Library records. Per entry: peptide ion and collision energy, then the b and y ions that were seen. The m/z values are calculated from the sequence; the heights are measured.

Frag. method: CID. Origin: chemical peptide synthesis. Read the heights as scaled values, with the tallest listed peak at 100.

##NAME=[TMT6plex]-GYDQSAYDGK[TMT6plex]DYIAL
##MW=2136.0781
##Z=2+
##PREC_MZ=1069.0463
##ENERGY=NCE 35
Ion m/z	abundance	annotation
450.255	3	b2+
479.286	1	y4+
562.313	2	y8++
565.282	34	b3+
693.341	9	b4+
772.393	7	b10++
780.373	8	b5+
786.909	1	y12++
829.907	100	b11++
844.422	3	y13++
851.410	10	b6+
911.438	47	b12++
951.571	3	y6+
967.980	73	b13++
1003.499	52	b14++
1008.593	58	y7+
1014.473	16	b7+
1123.620	8	y8+
1129.500	68	b8+
1286.683	4	y9+
1357.720	4	y10+
1444.752	5	y11+
1572.811	11	y12+
1687.838	2	y13+
1850.901	2	y14+

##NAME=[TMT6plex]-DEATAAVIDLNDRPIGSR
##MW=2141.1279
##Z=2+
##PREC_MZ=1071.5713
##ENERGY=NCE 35
Ion m/z	abundance	annotation
345.197	6	b1+
474.240	9	b2+
514.286	8	y9++
529.309	35	y5+
545.277	4	b3+
571.799	2	y10++
628.341	3	y11++
646.325	9	b4+
685.410	49	y6+
717.362	13	b5+
748.913	1	y14++
788.399	24	b6+
799.436	2	y15++
800.437	2	y7+
807.420	4	b13++
834.955	15	y16++
887.467	29	b7+
899.476	100	y17++
912.489	2	b15++
914.480	2	y8+
940.999	2	b16++
984.515	13	b17++
1000.551	16	b8+
1027.564	64	y9+
1115.578	81	b9+
1142.591	5	y10+
1228.662	3	b10+
1255.675	2	y11+
1342.705	4	b11+
1354.744	1	y12+
1425.781	2	y13+
1457.732	53	b12+
1496.818	2	y14+
1613.833	6	b13+
1968.024	2	b17+

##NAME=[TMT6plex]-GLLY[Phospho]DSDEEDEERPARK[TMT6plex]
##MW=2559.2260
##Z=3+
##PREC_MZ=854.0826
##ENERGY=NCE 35
Ion m/z	abundance	annotation
287.192	5	b1+
350.737	5	y4++
376.276	39	y1+
400.276	9	b2+
428.788	26	y5++
493.309	28	y6++
513.360	6	b3+
532.377	6	y2+
557.830	91	y7++
603.414	3	y3+
615.344	27	y8++
679.865	13	y9++
700.467	20	y4+
744.386	100	y10++
756.389	12	b4+
801.900	54	y11++
845.416	70	y12++
856.568	1	y5+
871.416	64	b5+
902.929	14	y13++
930.891	10	b13++
958.448	4	b6+
979.417	2	b14++
985.610	3	y6+
1014.935	10	b15++
1024.444	12	y14++
1073.475	47	b7+
1080.986	2	y15++
1092.986	9	b16++
1114.653	4	y7+
1137.528	3	y16++
1202.518	25	b8+
1331.561	12	b9+
1446.588	20	b10+
1487.765	2	y10+
1575.630	3	b11+
1704.673	4	b12+

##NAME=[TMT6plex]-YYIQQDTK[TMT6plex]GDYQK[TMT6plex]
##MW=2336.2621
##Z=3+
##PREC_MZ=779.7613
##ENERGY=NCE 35
Ion m/z	abundance	annotation
376.276	9	y1+
393.234	7	b1+
504.334	2	y2+
556.297	9	b2+
598.856	5	y6++
649.379	100	y7++
667.398	36	y3+
669.381	13	b3+
706.893	7	y8++
749.919	17	b8++
797.440	5	b4+
834.951	8	y10++
835.943	61	b10++
839.446	10	y5+
891.494	11	y11++
917.475	3	b11++
925.498	4	b5+
973.025	22	y12++
1040.525	33	b6+
1141.573	4	b7+
1297.752	1	y7+

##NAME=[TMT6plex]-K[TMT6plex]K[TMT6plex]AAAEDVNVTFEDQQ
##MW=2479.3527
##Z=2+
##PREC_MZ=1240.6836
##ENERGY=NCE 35
Ion m/z	abundance	annotation
587.428	6	b1+
666.273	3	y5+
750.971	11	b8++
767.321	6	y6+
807.993	51	b9++
857.527	37	b10++
866.389	2	y7+
908.051	26	b11++
944.686	8	b2+
980.432	2	y8+
981.585	14	b12++
1015.723	9	b3+
1046.106	42	b13++
1079.500	4	y9+
1086.760	12	b4+
1103.620	100	b14++
1157.797	10	b5+
1167.649	68	b15++
1286.840	15	b6+
1401.867	52	b7+
1500.935	12	b8+
1614.978	11	b9+
1714.047	13	b10+
1815.094	3	b11+
1893.939	2	y15+